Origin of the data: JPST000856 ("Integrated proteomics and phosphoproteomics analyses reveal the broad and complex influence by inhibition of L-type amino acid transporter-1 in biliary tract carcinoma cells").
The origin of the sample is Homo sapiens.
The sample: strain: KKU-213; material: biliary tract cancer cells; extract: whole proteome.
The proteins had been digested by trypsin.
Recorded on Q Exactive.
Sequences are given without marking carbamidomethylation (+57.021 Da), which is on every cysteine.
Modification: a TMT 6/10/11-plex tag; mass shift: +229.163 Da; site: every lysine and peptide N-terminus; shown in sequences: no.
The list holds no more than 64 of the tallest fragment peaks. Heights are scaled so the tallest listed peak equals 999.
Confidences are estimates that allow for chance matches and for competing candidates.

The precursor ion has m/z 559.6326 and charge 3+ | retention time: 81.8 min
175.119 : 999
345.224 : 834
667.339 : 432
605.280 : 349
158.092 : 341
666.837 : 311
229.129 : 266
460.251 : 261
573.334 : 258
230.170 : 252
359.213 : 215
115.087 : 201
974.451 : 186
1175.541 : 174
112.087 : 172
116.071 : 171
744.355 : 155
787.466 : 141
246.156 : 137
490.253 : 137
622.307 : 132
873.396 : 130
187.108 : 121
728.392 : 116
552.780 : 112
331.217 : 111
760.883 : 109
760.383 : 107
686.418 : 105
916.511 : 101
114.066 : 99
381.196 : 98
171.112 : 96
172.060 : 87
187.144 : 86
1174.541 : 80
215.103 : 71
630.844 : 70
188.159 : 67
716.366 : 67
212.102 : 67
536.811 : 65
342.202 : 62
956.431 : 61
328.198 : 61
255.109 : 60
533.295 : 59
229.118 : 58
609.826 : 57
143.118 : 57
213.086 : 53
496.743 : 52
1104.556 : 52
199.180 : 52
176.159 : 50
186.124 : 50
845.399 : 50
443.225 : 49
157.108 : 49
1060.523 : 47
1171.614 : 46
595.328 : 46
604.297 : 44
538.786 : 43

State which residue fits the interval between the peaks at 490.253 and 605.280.
Peak-to-peak difference 115.027; matches aspartate (D), residue mass 115.027.

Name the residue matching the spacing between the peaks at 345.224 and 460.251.
The gap amounts to 115.027; the matching residue is aspartate (D) at residue mass 115.027.

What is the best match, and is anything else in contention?
EMDRETLIDVAR - 99%

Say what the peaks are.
{"y1": 175.119, "y3": 345.224, "b9++ isotope": 667.339, "b3": 605.280, "y1-NH3": 158.092, "b9++": 666.837, "y2-NH3": 229.129, "y4": 460.251, "y5": 573.334, "cleaved tag": 230.170, "b1": 359.213, "b6-NH3": 974.451, "Imm-R-NH3": 112.087, "b4-NH3": 744.355, "y7": 787.466, "y2": 246.156, "b2": 490.253, "b5-NH3": 873.396, "int DV-CO": 187.108, "b7++": 552.780, "a1": 331.217, "y6": 686.418, "y8": 916.511, "b4++": 381.196, "int VA": 171.112, "int DV": 215.103, "b10++": 716.366, "y9++": 536.811, "int LID": 342.202, "y3-NH3": 328.198, "int ID": 229.118, "int VA-CO": 143.118, "b7": 1104.556, "y4-NH3": 443.225, "y1-H2O": 157.108}

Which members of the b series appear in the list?
b1, b2, b3, b4, b7, b9 and b10.

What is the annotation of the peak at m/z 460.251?
The signal at m/z 460.251 is annotated y4: the last 4 residues (DVAR), charge 1+.

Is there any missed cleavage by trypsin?
The number of missed sites is 1: after R4.

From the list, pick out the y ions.
y1, y2, y3, y4, y5, y6, y7, y8 and y9.